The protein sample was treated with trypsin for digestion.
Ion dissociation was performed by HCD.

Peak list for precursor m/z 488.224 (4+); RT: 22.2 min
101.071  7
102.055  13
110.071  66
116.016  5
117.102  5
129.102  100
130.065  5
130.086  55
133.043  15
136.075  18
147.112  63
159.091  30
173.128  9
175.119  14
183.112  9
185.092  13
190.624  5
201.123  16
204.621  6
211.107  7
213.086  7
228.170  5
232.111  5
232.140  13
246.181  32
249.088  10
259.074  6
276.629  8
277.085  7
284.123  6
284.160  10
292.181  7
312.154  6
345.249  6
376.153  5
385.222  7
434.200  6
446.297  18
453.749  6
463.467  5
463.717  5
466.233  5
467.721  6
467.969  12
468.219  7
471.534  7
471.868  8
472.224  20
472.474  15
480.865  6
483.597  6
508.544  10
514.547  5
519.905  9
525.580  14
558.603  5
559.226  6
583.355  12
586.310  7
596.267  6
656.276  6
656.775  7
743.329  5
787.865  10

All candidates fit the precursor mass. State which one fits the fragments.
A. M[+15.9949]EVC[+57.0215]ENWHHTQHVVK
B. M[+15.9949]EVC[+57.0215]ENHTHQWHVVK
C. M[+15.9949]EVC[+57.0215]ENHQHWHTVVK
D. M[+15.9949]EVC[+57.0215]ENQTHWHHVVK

Answer: C (M[+15.9949]EVC[+57.0215]ENHQHWHTVVK). Series b and y, matched ions: 10 for A, 10 for B, 15 for C and 10 for D.

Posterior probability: 0.99
Annotation:
147.112 → y_1
246.181 → y_2
345.249 → y_3
173.128 → y_3^2
446.297 → y_4
583.355 → y_5
292.181 → y_5^2
385.222 → y_6^2
453.749 → y_7^2
586.310 → y_9^2
787.865 → y_12^2
525.580 → y_12^3
558.603 → y_13^3
277.085 → b_2
376.153 → b_3
129.102 → y_1-18
130.086 → y_1-17
228.170 → y_2-18
213.086 → b_2-64
259.074 → b_2-18
312.154 → b_3-64
249.088 → a_2
472.224 → p-64^4
183.112 → internal-TV-18
201.123 → internal-TV
101.071 → immonium Q
102.055 → immonium E
110.071 → immonium H
133.043 → immonium C(cam)
159.091 → immonium W
472.474 → p-64^4 iso1